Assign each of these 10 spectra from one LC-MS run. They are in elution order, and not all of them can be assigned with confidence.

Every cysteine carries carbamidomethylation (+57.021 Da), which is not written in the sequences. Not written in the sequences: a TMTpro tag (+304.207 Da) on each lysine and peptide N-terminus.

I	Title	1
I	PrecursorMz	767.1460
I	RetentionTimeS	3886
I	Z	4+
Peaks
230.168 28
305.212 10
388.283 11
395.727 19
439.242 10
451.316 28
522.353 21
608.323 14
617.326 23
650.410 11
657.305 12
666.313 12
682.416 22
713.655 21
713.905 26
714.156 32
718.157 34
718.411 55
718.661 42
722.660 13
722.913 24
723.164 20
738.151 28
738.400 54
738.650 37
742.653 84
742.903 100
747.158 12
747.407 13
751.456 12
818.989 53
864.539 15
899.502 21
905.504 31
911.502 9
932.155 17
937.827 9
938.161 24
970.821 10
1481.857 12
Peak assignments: {"451.32": "y1", "522.35": "y2", "650.41": "y3", "751.46": "y4", "864.54": "y5", "818.99": "y9(2+)", "395.73": "b4-98(2+)", "439.24": "b5-98(2+)", "666.31": "b9-98(2+)", "742.65": "prec-98(4+)", "305.21": "tag ion", "742.90": "prec-98(4+) iso1"}
Proposed peptides: {"RYPS(ph)SISSS(ph)PQKDLTQAK": "moderate, 65%", "RYPS(ph)SIS(ph)SSPQKDLTQAK": "very weak, 10%", "RYPS(ph)SISS(ph)SPQKDLTQAK": "very weak, 5%", "RYPSS(ph)ISSS(ph)PQKDLTQAK": "very weak, 5%"}
Precursor neutral mass: 3064.555 Da

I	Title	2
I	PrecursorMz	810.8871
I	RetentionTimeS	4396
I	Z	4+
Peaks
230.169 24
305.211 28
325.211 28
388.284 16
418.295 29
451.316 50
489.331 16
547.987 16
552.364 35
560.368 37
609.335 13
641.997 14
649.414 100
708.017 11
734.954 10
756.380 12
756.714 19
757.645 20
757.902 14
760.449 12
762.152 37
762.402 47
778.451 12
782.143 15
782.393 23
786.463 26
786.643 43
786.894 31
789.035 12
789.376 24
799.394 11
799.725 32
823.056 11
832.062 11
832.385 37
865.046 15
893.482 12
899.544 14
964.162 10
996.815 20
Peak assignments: {"451.32": "y1", "552.36": "y2", "649.41": "y3", "325.21": "y3(2+)", "778.45": "y4", "893.48": "y5", "418.30": "b1", "489.33": "b2", "560.37": "b3", "786.46": "b5", "899.54": "b6", "734.95": "b8(2+)", "760.45": "y4-18", "305.21": "tag ion"}
Proposed peptides: {"IAAPELHKGDS(ph)DS(ph)EEDEPTK": "very strong, 99%"}
Formula: C114[13C]21H219N27[15N]6O53P2
Precursor mass error: -8.2 ppm
Precursor neutral mass: 3239.519 Da

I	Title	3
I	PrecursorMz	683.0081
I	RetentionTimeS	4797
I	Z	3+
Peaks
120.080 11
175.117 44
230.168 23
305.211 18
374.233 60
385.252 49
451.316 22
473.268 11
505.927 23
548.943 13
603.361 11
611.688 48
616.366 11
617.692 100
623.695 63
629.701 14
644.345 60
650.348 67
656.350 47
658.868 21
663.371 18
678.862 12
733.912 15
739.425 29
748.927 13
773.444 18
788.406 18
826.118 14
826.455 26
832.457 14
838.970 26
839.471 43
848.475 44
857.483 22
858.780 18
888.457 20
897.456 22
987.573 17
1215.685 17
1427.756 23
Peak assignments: {"175.12": "y1", "385.25": "y3", "788.41": "y10(2+)", "656.35": "b5(2+)", "739.43": "y10-98(2+)", "650.35": "prec-98(3+)", "120.08": "imm. F"}
Proposed peptides: {"S(ph)PYKFPSS(ph)PLR": "moderate, 70%", "S(ph)PYKFPS(ph)SPLR": "very weak, 15%"}
Protein's organism: Homo sapiens
Precursor neutral mass: 2046.002 Da

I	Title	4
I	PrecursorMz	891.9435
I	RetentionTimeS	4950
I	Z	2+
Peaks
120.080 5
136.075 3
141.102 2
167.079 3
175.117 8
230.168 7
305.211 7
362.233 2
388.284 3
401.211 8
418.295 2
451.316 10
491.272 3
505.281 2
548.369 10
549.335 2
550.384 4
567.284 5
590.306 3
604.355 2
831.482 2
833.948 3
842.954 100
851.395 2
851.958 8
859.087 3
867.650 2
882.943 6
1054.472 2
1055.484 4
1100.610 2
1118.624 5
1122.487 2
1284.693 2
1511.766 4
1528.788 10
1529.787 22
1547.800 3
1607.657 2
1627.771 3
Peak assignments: {"175.12": "y1", "401.21": "y3", "362.23": "b1", "491.27": "b2", "604.36": "b3", "831.48": "b6", "1118.62": "b9", "567.28": "y5-98", "1100.61": "b9-18", "1284.69": "b11-98", "842.95": "prec-98(2+)", "882.94": "prec-18(2+)", "305.21": "tag ion"}
Proposed peptides: {"GEIGGLSLSPS(ph)PER": "strong, 95%"}
Formula: C67[13C]7H125N18[15N]2O28P
Precursor mass error: -9.0 ppm
Protein's organism: Homo sapiens
Precursor neutral mass: 1781.872 Da

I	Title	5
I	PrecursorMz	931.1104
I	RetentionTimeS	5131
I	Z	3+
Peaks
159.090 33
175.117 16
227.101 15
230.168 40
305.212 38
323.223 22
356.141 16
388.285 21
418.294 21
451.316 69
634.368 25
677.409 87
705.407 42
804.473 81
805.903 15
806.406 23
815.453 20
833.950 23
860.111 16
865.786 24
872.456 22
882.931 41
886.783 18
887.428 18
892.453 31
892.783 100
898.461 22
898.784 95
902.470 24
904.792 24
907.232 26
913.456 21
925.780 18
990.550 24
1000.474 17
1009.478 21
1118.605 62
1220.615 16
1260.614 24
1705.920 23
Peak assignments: {"451.32": "y1", "677.41": "y3", "418.29": "b1", "634.37": "b3", "705.41": "b4", "804.47": "b5", "990.55": "b6", "1118.61": "b7", "805.90": "b11(2+)", "887.43": "b12(2+)", "1220.62": "y8-98", "898.46": "prec-98(3+)", "227.10": "int PE", "356.14": "int PEE", "159.09": "imm. W", "305.21": "tag ion", "806.41": "b11(2+) iso1"}
Proposed peptides: {"LSEAVWQPEEHYSSS(ph)PEK": "moderate, 65%", "LSEAVWQPEEHYS(ph)SSPEK": "very weak, 15%", "LSEAVWQPEEHYSS(ph)SPEK": "very weak, 15%"}
Protein's organism: Homo sapiens
Precursor neutral mass: 2790.309 Da

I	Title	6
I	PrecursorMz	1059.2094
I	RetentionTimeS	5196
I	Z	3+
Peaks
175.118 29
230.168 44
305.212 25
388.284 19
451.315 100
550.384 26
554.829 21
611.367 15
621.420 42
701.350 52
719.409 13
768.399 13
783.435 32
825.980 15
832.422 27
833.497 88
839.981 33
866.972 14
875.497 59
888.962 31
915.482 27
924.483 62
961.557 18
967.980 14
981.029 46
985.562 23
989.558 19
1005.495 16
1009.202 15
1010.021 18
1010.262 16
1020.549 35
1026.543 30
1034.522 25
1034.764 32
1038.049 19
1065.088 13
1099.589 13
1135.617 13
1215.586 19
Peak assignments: {"451.32": "y1", "550.38": "y2", "621.42": "y3", "833.50": "y5", "1215.59": "y8", "768.40": "b8(2+)", "832.42": "b9(2+)", "888.96": "b10(2+)", "924.48": "b11(2+)", "981.03": "b12(2+)", "1038.05": "b13(2+)", "554.83": "b5-98(2+)", "611.37": "b6-98(2+)", "719.41": "b8-98(2+)", "783.44": "b9-98(2+)", "839.98": "b10-98(2+)", "875.50": "b11-98(2+)", "915.48": "b11-18(2+)", "1026.54": "prec-98(3+)", "305.21": "tag ion"}
Proposed peptides: {"TKSNS(ph)LSEQLAINTS(ph)PDAVK": "weak, 40%", "T(ph)KSNSLSEQLAINTS(ph)PDAVK": "very weak, 30%", "TKS(ph)NSLSEQLAINTS(ph)PDAVK": "very weak, 25%"}
Protein's organism: Homo sapiens
Precursor neutral mass: 3174.606 Da

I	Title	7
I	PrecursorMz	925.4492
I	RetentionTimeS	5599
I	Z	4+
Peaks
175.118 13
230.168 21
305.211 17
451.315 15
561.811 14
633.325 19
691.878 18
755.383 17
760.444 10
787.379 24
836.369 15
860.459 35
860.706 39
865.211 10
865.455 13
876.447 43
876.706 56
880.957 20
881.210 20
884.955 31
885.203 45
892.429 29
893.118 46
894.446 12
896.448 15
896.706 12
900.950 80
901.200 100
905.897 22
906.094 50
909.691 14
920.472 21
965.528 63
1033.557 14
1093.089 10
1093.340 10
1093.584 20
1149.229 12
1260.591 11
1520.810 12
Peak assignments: {"175.12": "y1", "633.33": "y6", "920.47": "y9", "1033.56": "y10", "1520.81": "y15", "965.53": "y19(2+)", "836.37": "b13-98(2+)", "900.95": "prec-98(4+)", "305.21": "tag ion", "901.20": "prec-98(4+) iso1"}
Proposed peptides: {"M(ox)VS(ph)QSQPGSRSGS(ph)PGRVLTTTALSTVSSGVQR": "very weak, 25%", "M(ox)VSQS(ph)QPGSRSGS(ph)PGRVLTTTALSTVSSGVQR": "very weak, 20%"}
Precursor neutral mass: 3697.768 Da

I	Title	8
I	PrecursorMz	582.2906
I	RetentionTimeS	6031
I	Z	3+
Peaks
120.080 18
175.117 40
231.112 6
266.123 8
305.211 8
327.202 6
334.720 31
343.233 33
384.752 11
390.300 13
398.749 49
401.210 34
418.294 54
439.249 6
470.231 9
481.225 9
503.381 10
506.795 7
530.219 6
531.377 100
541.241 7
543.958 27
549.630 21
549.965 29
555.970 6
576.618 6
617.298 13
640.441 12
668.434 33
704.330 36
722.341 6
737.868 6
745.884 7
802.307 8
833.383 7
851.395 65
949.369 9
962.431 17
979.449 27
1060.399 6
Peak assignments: {"175.12": "y1", "401.21": "y3", "802.31": "y6", "949.37": "y7", "418.29": "b1", "531.38": "b2", "668.43": "b3", "334.72": "b3(2+)", "398.75": "b4(2+)", "470.23": "y4-98", "617.30": "y5-98", "704.33": "y6-98", "851.40": "y7-98", "979.45": "y8-98", "1060.40": "y8-17", "506.80": "b6-18(2+)", "390.30": "a1", "503.38": "a2", "640.44": "a3", "549.63": "prec-98(3+)", "576.62": "prec-17(3+)", "266.12": "int HQ", "120.08": "imm. F", "305.21": "tag ion", "549.97": "prec-98(3+) iso1"}
Proposed peptides: {"LLHQFSFS(ph)PER": "very strong, 98%"}
Formula: C71[13C]7H119N18[15N]2O23P
Precursor mass error: -9.8 ppm
Precursor neutral mass: 1743.850 Da

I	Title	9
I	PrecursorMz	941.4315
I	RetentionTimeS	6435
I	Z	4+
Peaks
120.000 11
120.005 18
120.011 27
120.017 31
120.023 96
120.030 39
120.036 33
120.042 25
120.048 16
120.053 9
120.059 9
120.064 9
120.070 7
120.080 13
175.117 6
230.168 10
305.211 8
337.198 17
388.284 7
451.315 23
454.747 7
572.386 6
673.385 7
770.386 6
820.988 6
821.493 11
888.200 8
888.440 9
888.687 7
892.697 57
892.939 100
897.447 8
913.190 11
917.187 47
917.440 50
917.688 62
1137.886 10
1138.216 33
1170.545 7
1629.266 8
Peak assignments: {"451.32": "y1", "572.39": "y4(2+)", "673.39": "b3", "337.20": "b3(2+)", "120.08": "imm. F"}
Proposed peptides: {"RPDY(ph)APMESS(ph)DEEDEEFQFIKK": "very weak, 20%", "RPDY(ph)APMES(ph)SDEEDEEFQFIKK": "very weak, 20%", "RPDYAPMES(ph)S(ph)DEEDEEFQFIKK": "very weak, 20%"}
Precursor neutral mass: 3761.697 Da

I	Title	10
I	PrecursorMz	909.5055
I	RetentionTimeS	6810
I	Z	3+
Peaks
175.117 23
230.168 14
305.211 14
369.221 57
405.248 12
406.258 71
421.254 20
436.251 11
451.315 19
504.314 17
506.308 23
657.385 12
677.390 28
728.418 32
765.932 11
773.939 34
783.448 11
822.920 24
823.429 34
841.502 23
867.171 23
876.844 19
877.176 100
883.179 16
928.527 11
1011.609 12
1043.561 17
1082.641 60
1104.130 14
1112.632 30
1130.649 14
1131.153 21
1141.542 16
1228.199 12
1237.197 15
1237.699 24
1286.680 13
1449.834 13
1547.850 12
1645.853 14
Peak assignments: {"175.12": "y1", "369.22": "y3", "1141.54": "y10", "822.92": "y15(2+)", "406.26": "b1", "657.39": "b4", "728.42": "b5", "841.50": "b6", "1011.61": "b8", "1082.64": "b9", "1043.56": "y10-98", "773.94": "y15-98(2+)", "1130.65": "b21-98(2+)", "876.84": "prec-98(3+)", "405.25": "int PPPL", "436.25": "int PPGAL", "504.31": "int PPPLV", "305.21": "tag ion", "823.43": "y15(2+) iso1", "1131.15": "b21-98(2+) iso1"}
Proposed peptides: {"TPPGALLGAPPPLVPAPRPSS(ph)PPR": "strong, 85%", "TPPGALLGAPPPLVPAPRPS(ph)SPPR": "very weak, 5%"}
Formula: C116[13C]7H202N31[15N]2O34P
Precursor mass error: -2.1 ppm
Precursor neutral mass: 2725.495 Da

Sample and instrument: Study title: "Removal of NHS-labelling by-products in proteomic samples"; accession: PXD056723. Organisms in this study: Homo sapiens and Bos taurus. The sample: strain: Expi293; material: cell line tryptic peptides; treatment: pooled quench conditions; extract: phosphopeptide enriched (Zr IMAC); pooled channels: Tris, hydroxylamine, methylamine quench. Proteins were cut into peptides with trypsin. MS/MS on Orbitrap Ascend, fragmentation by HCD.